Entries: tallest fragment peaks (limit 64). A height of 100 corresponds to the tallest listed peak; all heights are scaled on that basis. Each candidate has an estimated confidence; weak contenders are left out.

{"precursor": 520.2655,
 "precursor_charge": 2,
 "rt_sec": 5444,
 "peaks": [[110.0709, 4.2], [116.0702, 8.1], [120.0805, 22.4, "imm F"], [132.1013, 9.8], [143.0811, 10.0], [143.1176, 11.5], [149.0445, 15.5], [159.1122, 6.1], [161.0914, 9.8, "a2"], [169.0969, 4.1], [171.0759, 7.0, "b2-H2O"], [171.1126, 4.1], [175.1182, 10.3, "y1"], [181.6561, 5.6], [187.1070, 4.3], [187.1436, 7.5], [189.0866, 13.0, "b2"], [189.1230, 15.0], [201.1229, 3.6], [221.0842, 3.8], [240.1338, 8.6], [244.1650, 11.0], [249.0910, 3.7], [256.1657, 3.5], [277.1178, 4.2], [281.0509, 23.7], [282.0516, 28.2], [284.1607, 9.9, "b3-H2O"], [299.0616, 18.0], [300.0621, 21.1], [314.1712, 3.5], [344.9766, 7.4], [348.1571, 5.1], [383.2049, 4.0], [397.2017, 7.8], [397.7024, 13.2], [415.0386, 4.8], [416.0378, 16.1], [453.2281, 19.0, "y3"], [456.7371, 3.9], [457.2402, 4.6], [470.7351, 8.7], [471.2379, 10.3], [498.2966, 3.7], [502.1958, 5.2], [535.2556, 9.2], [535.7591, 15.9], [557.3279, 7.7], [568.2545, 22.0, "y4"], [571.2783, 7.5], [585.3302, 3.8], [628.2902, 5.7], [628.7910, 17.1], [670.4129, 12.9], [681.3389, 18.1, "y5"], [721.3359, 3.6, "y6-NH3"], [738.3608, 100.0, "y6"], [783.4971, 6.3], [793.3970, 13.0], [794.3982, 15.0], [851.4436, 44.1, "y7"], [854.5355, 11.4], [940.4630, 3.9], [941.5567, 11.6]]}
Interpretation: STLGLDFMR (confidence 99%)
Mass error: -0.4 ppm; Matched intensity: 37%; Backbone bonds with an ion: 6 of 8; From protein: Replicative DNA helicase DnaB (dnaB, P9WMR3); Residues: 233-241; Order taken from the database: S1-T2, F7-M8
Further peaks fit a co-eluting peptide: VSALLEALPK (2+, m/z 520.82): 187.1070 (b2) | 244.1650 (y2) | 557.3279 (y5) | 670.4129 (y6) | 783.4971 (y7) | 854.5355 (y8)

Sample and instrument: The origin of the sample is Mycobacterium tuberculosis H37Rv. Proteins were proteolysed with trypsin. Source instrument: Orbitrap Eclipse.